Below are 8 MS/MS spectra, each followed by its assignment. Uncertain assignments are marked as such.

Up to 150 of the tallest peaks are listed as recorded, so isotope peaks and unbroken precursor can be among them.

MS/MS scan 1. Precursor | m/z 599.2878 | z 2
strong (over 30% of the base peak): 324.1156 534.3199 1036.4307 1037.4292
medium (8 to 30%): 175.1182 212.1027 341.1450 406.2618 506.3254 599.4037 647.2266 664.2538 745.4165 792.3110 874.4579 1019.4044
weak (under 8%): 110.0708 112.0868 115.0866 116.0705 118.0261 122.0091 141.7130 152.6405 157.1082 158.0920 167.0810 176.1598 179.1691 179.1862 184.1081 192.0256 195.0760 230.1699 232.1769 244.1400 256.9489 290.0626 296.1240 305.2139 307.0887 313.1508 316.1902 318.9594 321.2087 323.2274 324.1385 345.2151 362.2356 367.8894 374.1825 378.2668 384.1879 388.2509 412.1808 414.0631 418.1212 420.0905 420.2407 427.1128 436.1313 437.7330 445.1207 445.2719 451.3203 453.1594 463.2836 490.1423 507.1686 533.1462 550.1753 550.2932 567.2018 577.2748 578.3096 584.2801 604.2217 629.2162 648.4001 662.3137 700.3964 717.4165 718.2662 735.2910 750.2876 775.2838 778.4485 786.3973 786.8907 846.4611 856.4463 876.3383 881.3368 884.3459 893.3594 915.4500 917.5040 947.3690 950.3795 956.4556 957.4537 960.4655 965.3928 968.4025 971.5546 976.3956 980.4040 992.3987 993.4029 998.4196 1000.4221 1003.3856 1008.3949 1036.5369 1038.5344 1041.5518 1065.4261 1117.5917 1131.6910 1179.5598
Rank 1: [+304.2071]-TGAPNEC[+45.9877]R
Confidence: 90%
Species: Mus musculus
Annotation: y1 = 175.12 | y2 = 324.12 | y3 = 453.16 | y4 = 567.20 | y5 = 664.25 | y6 = 735.29 | y7 = 792.31 | b1 = 406.26 | b2 = 463.28 | b3 = 534.32 | b5 = 745.42 | b6 = 874.46 | y1-H2O = 157.11 | y1-NH3 = 158.09 | y2-NH3 = 307.09 | y3-NH3 = 436.13 | y4-NH3 = 550.18 | y5-NH3 = 647.23 | y6-NH3 = 718.27 | y7-NH3 = 775.28 | b2-H2O = 445.27 | b6-H2O = 856.45 | a1 = 378.27 | a3 = 506.33 | a5 = 717.42 | a6 = 846.46 | int PN-CO = 184.11 | int PN = 212.10 | int PNE = 341.15 | int APNE = 412.18 | int PNEC[+45.9877] = 490.14 | immonium R-NH3 = 112.09 | tag ion = 305.21

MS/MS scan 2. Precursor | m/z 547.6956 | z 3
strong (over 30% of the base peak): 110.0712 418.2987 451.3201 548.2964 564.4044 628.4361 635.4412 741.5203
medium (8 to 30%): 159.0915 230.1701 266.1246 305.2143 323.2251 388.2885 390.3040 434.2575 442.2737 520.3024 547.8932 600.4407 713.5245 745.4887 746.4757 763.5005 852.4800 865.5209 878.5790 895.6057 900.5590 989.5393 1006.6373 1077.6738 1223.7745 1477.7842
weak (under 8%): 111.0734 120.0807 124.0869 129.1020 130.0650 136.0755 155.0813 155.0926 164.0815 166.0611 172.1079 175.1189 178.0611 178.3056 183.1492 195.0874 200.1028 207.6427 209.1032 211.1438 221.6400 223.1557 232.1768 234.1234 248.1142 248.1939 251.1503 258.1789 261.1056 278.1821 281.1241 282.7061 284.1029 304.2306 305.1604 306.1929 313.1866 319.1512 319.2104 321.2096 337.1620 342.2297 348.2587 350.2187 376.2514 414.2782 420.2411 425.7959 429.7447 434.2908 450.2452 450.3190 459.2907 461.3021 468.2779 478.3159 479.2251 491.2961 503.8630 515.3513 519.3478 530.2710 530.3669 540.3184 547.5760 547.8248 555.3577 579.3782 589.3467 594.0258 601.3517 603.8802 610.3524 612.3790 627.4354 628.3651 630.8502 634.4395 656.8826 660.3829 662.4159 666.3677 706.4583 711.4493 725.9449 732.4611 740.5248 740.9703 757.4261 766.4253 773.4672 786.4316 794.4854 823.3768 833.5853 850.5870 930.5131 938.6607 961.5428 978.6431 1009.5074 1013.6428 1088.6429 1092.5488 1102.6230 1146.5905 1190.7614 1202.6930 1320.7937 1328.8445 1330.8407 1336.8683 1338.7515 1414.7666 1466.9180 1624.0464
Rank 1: [TMTpro]-IPLIHQALK[TMTpro]
Confidence: 99%
Bond coverage: 8 of 8
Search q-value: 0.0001
Species: Mus musculus
Annotation: y1 = 451.32 | y2 = 564.40 | y2++ = 282.71 | y3 = 635.44 | y4 = 763.50 | y5 = 900.56 | y6 = 1013.64 | y8 = 1223.77 | b1 = 418.30 | b2 = 515.35 | b3 = 628.44 | b4 = 741.52 | b5 = 878.58 | b6 = 1006.64 | b7 = 1077.67 | b8 = 1190.76 | y1-NH3 = 434.29 | y4-H2O = 745.49 | y4-NH3 = 746.48 | y5-NH3++ = 442.27 | y7-NH3++ = 555.36 | y8-NH3++ = 603.88 | a1 = 390.30 | a3 = 600.44 | a4 = 713.52 | a5 = 850.59 | a6 = 978.64 | int QA-CO = 172.11 | int PL-CO = 183.15 | int QA = 200.10 | int PL = 211.14 | int IH-CO = 223.16 | int IH = 251.15 | int HQ = 266.12 | int QAL = 313.19 | int HQA = 337.16 | int IHQA = 450.25 | int PLIHQ = 589.35 | int PLIHQA = 660.38 | immonium H = 110.07 | tag ion = 305.21 | immonium H isotope = 111.07

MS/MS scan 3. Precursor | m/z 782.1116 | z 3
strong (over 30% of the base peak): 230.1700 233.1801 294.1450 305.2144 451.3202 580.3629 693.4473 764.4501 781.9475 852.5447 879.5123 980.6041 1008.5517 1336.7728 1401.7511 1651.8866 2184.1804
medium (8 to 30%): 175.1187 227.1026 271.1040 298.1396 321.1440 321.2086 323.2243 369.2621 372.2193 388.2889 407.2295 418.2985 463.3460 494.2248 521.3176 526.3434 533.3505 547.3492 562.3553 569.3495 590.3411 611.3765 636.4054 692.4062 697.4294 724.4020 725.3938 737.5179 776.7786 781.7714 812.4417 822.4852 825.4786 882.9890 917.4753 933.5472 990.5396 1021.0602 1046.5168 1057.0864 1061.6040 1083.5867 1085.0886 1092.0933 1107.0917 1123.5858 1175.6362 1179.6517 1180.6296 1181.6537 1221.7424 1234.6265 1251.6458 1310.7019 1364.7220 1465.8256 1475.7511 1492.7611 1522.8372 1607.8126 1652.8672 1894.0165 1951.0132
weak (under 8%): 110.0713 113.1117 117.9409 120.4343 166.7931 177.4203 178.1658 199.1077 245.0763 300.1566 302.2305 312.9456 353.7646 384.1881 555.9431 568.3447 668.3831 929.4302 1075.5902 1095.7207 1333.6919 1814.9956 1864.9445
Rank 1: [TMTpro]-K[TMTpro]DQLQDEGELEK[TMTpro]
Confidence: 99%
Bond coverage: 11 of 11
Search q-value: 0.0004
Species: Mus musculus
Annotation: y1 = 451.32 | y2 = 580.36 | y3 = 693.45 | y4 = 822.49 | y5 = 879.51 | y6 = 1008.55 | y7 = 1123.59 | y8 = 1251.65 | y9 = 1364.72 | y11 = 1607.81 | b1 = 737.52 | b1++ = 369.26 | b2 = 852.54 | b3 = 980.60 | b4++ = 547.35 | b5 = 1221.74 | b5++ = 611.38 | b6 = 1336.77 | b7 = 1465.83 | b8 = 1522.84 | b9 = 1651.89 | b10++ = 882.99 | b11 = 1894.02 | y2-H2O = 562.36 | y6-H2O = 990.54 | y8-NH3 = 1234.63 | y10-NH3 = 1475.75 | b7-H2O++ = 724.40 | int DE = 245.08 | int GEL = 300.16 | tag ion = 305.21

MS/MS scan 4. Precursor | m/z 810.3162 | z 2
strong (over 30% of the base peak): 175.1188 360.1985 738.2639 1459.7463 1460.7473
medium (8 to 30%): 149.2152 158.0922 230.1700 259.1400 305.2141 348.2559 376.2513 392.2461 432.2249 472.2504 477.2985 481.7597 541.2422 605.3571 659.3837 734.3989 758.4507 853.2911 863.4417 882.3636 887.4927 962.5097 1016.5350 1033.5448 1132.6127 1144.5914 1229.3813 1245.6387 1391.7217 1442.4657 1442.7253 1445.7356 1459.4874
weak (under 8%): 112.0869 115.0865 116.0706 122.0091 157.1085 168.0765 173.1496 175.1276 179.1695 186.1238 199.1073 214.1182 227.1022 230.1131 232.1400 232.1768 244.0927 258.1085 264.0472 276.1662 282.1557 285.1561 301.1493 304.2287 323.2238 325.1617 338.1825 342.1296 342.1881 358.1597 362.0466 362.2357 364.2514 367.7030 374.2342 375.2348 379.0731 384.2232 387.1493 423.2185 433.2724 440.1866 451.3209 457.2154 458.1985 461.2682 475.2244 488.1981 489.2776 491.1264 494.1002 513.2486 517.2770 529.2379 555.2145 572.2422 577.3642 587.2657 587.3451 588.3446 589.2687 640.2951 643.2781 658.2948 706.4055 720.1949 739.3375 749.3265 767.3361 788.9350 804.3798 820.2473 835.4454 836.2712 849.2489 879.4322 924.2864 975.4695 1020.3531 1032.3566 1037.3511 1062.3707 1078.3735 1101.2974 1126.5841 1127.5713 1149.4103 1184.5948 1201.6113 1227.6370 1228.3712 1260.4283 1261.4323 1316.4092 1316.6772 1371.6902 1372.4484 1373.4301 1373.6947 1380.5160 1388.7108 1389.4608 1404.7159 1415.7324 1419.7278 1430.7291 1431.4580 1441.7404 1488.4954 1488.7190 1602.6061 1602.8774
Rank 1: [+304.2071]-SC[+45.9877]PEDC[+45.9877]NDQGR
Confidence: 90%
Annotation: y1 = 175.12 | y2 = 232.14 | y3 = 360.20 | y4 = 475.22 | y5 = 589.27 | y6 = 738.26 | y7 = 853.29 | y10 = 1228.37 | b1 = 392.25 | b2 = 541.24 | b4 = 767.34 | b5 = 882.36 | b8 = 1260.43 | y1-H2O = 157.11 | y1-NH3 = 158.09 | y3-H2O = 342.19 | y4-H2O = 457.22 | y4-NH3 = 458.20 | y5-NH3 = 572.24 | y7-NH3 = 836.27 | b4-H2O = 749.33 | a1 = 364.25 | a2 = 513.25 | a4 = 739.34 | int PED = 342.13 | int DC[+45.9877]N = 379.07 | int C[+45.9877]PED = 491.13 | int DC[+45.9877]ND = 494.10 | int PEDC[+45.9877]ND = 720.19 | immonium R-NH3 = 112.09 | tag ion = 305.21

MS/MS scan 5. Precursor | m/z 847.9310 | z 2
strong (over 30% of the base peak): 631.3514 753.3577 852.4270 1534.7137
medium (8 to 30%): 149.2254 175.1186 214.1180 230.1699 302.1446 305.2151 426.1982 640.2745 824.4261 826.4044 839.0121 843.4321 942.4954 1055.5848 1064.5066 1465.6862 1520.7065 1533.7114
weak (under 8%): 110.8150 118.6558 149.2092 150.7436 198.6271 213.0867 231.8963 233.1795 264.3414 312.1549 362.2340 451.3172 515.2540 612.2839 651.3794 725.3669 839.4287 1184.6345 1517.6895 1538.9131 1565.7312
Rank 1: [+304.2071]-GC[+45.9877]EIVPDVNVSGR
Confidence: 90%
Species: Mus musculus
Annotation: y1 = 175.12 | y6 = 631.35 | y8 = 843.43 | y9 = 942.50 | y10 = 1055.58 | y11 = 1184.63 | b1 = 362.23 | b3 = 640.27 | b4 = 753.36 | b5 = 852.43 | b7 = 1064.51 | y3-NH3 = 302.14 | y5-NH3 = 515.25 | y8-NH3 = 826.40 | a3 = 612.28 | a4 = 725.37 | a5 = 824.43 | int PD = 213.09 | int VN = 214.12 | int VPD = 312.15 | int PDVN = 426.20 | tag ion = 305.22

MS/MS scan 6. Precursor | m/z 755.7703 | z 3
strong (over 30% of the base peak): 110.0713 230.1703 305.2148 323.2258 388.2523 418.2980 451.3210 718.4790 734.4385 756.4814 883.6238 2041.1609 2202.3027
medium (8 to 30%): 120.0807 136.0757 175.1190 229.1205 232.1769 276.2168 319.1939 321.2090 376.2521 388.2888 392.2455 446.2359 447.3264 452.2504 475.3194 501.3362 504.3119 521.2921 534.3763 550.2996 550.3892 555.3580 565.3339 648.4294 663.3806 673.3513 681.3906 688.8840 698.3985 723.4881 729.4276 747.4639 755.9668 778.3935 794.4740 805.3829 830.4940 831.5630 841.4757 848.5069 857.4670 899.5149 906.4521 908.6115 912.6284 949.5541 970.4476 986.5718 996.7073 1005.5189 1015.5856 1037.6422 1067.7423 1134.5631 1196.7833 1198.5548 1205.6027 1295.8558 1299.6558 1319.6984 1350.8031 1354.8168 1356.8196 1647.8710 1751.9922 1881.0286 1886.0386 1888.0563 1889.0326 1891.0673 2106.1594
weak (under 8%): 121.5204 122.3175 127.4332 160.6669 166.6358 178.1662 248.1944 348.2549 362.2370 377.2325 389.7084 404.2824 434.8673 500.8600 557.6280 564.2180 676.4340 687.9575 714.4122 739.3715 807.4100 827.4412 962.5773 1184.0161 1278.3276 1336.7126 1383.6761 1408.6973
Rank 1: [+304.2071]-M[+15.9949]IC[+45.9877]QQVEAIK[+304.2071]K[+304.2071]
Confidence: 90%
Species: Mus musculus
Annotation: y1 = 451.32 | y2 = 883.62 | y3 = 996.71 | y4 = 1067.74 | y4++ = 534.38 | y5 = 1196.78 | y6 = 1295.86 | y6++ = 648.43 | b1 = 452.25 | b2 = 565.33 | b5 = 970.45 | b7 = 1198.55 | b2-CH4SO = 501.34 | b4-CH4SO = 778.39 | b5-CH4SO = 906.45 | b6-CH4SO = 1005.52 | b7-CH4SO = 1134.56 | b8-CH4SO = 1205.60 | precursor-CH4SO+++ = 734.44 | tag ion = 305.21

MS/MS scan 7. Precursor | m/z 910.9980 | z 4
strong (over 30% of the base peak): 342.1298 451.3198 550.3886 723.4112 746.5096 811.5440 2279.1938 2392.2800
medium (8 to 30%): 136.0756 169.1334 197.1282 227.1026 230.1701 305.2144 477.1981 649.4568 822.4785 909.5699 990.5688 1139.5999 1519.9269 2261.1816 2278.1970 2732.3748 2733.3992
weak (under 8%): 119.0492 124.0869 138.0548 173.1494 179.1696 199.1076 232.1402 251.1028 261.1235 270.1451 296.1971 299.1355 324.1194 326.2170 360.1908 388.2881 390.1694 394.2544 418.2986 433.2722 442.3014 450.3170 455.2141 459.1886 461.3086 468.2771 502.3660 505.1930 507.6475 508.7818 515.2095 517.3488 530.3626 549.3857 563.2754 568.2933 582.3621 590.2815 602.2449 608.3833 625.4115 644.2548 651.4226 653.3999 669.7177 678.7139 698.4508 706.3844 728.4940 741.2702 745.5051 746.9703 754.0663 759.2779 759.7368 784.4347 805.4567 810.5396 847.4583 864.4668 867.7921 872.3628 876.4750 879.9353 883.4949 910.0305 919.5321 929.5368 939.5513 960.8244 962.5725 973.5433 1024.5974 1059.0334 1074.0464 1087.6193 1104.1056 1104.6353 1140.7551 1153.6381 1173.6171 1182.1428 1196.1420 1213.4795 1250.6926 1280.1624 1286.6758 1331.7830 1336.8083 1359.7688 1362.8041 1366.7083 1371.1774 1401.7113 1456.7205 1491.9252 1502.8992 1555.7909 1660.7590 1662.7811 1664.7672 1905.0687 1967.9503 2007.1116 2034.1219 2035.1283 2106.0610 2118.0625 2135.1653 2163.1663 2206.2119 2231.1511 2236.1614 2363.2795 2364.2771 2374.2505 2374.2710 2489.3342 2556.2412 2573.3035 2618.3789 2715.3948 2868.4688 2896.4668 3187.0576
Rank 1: [TMTpro]-RFDVPAPK[TMTpro]PSNSEEDLPEDYPVVK[TMTpro]
Confidence: 99%
Bond coverage: 19 of 23
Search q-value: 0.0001
Species: Mus musculus
Annotation: y1 = 451.32 | y2 = 550.39 | y3 = 649.46 | y4 = 746.51 | y6 = 1024.60 | y7 = 1153.64 | y8 = 1250.69 | b2 = 608.38 | b3 = 723.41 | b4 = 822.48 | b5 = 919.53 | b6 = 990.57 | b7 = 1087.62 | b8 = 1519.93 | b12 = 1905.07 | b13 = 2034.12 | b13+++ = 678.71 | b14 = 2163.17 | b15 = 2278.20 | b15++ = 1139.60 | b16++ = 1196.14 | b19++ = 1366.71 | y4-H2O = 728.49 | b3-NH3 = 706.38 | b4-NH3 = 805.46 | b8-NH3 = 1502.90 | b15-NH3 = 2261.18 | b16-NH3 = 2374.25 | b19-NH3 = 2715.39 | a6 = 962.57 | a8 = 1491.93 | a14 = 2135.17 | int VP-CO = 169.13 | int VP = 197.13 | int PE-CO = 199.11 | int PE = 227.10 | int YP = 261.12 | int PVV = 296.20 | int PSN = 299.14 | int PED-H2O = 324.12 | int PED = 342.13 | int YPV = 360.19 | int EDLP = 455.21 | int PK[TMTpro]-CO = 502.37 | int PEDY = 505.19 | int PSNSE = 515.21 | int PK[TMTpro] = 530.36 | int PEDYP = 602.24 | int PSNSEE = 644.25 | int PAPK[TMTpro] = 698.45 | immonium Y = 136.08 | tag ion = 305.21 | b13 isotope = 2035.13 | b15 isotope = 2279.19

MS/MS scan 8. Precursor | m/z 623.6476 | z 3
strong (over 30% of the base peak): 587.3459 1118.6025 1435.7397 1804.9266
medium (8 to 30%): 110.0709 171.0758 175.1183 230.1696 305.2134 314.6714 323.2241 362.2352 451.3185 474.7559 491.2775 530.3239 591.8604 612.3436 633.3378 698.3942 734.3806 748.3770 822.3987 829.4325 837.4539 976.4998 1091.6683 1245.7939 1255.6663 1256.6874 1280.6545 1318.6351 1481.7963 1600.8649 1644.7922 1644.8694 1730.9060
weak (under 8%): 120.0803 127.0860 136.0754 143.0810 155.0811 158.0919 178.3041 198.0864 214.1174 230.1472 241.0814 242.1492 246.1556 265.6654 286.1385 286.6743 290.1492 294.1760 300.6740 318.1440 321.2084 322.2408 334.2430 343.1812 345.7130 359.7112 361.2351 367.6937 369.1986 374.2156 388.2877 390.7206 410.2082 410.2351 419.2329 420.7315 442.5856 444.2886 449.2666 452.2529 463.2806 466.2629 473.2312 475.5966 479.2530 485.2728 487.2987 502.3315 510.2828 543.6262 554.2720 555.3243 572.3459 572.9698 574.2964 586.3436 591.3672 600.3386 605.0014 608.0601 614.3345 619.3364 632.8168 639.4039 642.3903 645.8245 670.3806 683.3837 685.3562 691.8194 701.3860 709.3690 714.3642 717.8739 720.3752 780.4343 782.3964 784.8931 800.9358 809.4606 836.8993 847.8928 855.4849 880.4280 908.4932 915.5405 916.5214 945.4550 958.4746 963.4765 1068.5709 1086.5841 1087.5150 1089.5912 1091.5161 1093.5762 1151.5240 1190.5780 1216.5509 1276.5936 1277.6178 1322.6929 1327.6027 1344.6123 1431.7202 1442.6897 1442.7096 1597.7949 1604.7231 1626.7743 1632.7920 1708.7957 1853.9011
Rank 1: [TMTpro]-RQEEEMM[Oxidation]QLQAR
Confidence: 80%
Other possibilities: [TMTpro]-RQEEEM[Oxidation]MQLQAR 5%
The peaks do not settle the modification site.
Species: Mus musculus
Annotation (first sequence): y1 = 175.12 | y2 = 246.16 | y3 = 374.22 | y4 = 487.30 | y9 = 1151.52 | b3++ = 359.71 | b5 = 976.50 | b6++ = 554.27 | b8++ = 691.82 | y1-NH3 = 158.09 | y6-CH4SO = 698.39 | y7-CH4SO = 829.43 | y8-CH4SO = 958.47 | y9-CH4SO = 1087.52 | y11-CH4SO = 1344.61 | b2-NH3 = 572.35 | b2-NH3++ = 286.67 | b3-NH3 = 701.39 | b7-CH4SO = 1190.58 | b8-CH4SO = 1318.64 | b9-CH4SO = 1431.72 | tag ion = 305.21

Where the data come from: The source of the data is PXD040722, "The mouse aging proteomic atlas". Species: Mus musculus. The sample was digested using trypsin. MS/MS acquired on Orbitrap Fusion Lumos.